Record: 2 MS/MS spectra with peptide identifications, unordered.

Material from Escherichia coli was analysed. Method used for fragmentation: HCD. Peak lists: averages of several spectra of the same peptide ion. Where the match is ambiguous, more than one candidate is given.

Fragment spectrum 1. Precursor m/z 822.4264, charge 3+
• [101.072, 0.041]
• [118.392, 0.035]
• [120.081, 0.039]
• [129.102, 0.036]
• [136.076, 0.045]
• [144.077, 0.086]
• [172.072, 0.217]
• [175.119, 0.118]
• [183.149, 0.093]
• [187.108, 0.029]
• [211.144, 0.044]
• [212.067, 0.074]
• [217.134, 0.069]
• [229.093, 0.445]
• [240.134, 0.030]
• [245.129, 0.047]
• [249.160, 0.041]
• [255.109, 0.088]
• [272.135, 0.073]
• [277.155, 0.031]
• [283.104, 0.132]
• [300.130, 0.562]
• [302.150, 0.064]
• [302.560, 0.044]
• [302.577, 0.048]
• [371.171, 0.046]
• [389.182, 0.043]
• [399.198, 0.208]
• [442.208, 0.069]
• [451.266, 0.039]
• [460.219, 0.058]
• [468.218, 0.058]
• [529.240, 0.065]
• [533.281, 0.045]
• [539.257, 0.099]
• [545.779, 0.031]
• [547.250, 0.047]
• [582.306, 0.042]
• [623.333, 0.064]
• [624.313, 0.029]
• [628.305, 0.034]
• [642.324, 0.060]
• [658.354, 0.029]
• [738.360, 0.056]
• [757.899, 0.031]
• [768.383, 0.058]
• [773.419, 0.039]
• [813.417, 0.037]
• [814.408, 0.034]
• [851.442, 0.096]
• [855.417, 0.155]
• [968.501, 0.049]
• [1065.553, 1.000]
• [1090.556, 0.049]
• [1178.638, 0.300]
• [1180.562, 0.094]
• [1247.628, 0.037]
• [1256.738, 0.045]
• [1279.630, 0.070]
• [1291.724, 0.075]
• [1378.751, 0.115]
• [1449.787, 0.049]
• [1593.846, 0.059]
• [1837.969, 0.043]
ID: [Carbamyl]-QGAVSAAPFGSASILPISWMYIR, probability 0.99
PTMs: carbamylation on the N-terminus | Molecular formula: C113H173N29O31S | Bonds covered: 17 of 22
Explained peaks: y8 = 1065.553 | b3 = 300.130 | b2 = 229.093 | y9 = 1178.638 | b1 = 172.072 | b4 = 399.198 | y6 = 855.417 | b3-NH3 = 283.104 | y1 = 175.119 | y11 = 1378.751 | b6-H2O = 539.257 | internal LP-CO = 183.149 | a1 = 144.077 | y10 = 1291.724 | b2-NH3 = 212.067 | a3 = 272.135 | internal PF-CO = 217.134 | internal PFG = 302.150 | y14 = 1593.846 | internal PFGSA = 460.219 | b5-H2O = 468.218 | y5 = 768.383 | y7 = 968.501 | y12 = 1449.787 | internal PFGSAS = 547.250 | internal PF = 245.129 | y8++ = 533.281 | imm Y = 136.076 | internal LP = 211.144 | y16 = 1837.969 | internal PFGS = 389.182 | y4 = 582.306 | internal YI-CO = 249.160 | imm Q = 101.072 | imm F = 120.081 | y3 = 451.266 | b7 = 628.305 | internal YI = 277.155 | internal AAP = 240.134 | internal VS = 187.108

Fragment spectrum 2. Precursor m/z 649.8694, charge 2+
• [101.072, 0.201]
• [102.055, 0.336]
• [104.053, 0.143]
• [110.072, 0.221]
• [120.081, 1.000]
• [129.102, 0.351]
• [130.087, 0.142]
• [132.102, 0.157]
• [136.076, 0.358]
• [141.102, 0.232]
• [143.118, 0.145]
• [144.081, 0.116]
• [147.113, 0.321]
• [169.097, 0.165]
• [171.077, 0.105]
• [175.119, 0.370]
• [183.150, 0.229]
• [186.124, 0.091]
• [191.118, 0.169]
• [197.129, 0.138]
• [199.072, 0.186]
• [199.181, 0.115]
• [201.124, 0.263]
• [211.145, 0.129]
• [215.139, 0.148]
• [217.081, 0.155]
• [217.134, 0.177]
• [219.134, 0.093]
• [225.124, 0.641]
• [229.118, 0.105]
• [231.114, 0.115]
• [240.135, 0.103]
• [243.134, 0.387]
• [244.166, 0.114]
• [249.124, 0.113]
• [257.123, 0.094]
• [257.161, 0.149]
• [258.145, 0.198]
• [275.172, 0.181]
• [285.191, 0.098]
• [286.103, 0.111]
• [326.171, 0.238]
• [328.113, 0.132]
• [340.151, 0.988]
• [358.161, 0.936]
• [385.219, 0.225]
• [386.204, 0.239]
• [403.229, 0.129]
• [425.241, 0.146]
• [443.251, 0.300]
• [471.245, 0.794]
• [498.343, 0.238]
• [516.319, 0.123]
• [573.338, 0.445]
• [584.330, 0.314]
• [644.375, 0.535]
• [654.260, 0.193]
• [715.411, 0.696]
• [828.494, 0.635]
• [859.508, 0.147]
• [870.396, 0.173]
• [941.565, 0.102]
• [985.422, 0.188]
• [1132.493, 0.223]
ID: [Formyl]-LTDILAAGLQQK, probability 0.90; else LT[Formyl]DILAAGLQQK, probability 0.10
PTMs: formylation on the N-terminus | Molecular formula: C57H99N15O19 | Bonds covered: 10 of 11
Explained peaks, assuming the first: b3-H2O = 340.151 | b3 = 358.161 | b4 = 471.245 | y7 = 715.411 | b2-H2O = 225.124 | y8 = 828.494 | y6 = 644.375 | y5 = 573.338 | b2 = 243.134 | y1-H2O = 129.102 | y1 = 147.113 | b5 = 584.330 | a4 = 443.251 | internal DI-CO = 201.124 | y3-NH3 = 386.204 | y3-H2O = 385.219 | imm Q = 101.072 | y2-NH3 = 258.145 | internal TD-H2O = 199.072 | y2 = 275.172 | internal TD = 217.081 | y2-H2O = 257.161 | a2 = 215.139 | y1-NH3 = 130.087 | y3 = 403.229 | y4 = 516.319 | internal DI = 229.118 | internal QQ = 257.123